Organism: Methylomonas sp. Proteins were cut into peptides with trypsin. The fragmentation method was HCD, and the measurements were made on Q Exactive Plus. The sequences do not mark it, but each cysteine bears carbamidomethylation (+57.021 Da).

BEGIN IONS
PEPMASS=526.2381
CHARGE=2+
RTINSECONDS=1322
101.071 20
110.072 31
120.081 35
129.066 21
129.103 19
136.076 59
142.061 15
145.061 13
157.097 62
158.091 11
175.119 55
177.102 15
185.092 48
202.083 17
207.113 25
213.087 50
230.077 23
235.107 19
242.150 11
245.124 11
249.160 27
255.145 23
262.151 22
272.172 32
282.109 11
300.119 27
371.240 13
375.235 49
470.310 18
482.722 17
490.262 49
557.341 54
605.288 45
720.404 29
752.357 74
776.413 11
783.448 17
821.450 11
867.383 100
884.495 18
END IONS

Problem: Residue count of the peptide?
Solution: 9 residues.

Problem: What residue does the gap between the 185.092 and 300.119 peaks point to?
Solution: The interval measures 115.027 and matches aspartate (D), residue mass 115.027.

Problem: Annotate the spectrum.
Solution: 175.119 (y1 +R) | 262.151 (y2 +S) | 375.235 (y3 +L) | 490.262 (y4 +D) | 605.288 (y5 +D) | 752.357 (y6 +F) | 867.383 (y7 +D) | 482.722 (y8(2+) +P) | 185.092 (b2 +SP) | 300.119 (b3 +D) | 158.091 (y1-NH3) | 245.124 (y2-NH3) | 282.109 (b3-H2O) | 157.097 (a2) | 213.087 (int(PD)) | 120.081 (imm(F))

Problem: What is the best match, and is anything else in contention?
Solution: SPDFDDLSR (almost certain, 99%)

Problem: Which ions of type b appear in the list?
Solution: b2 and b3.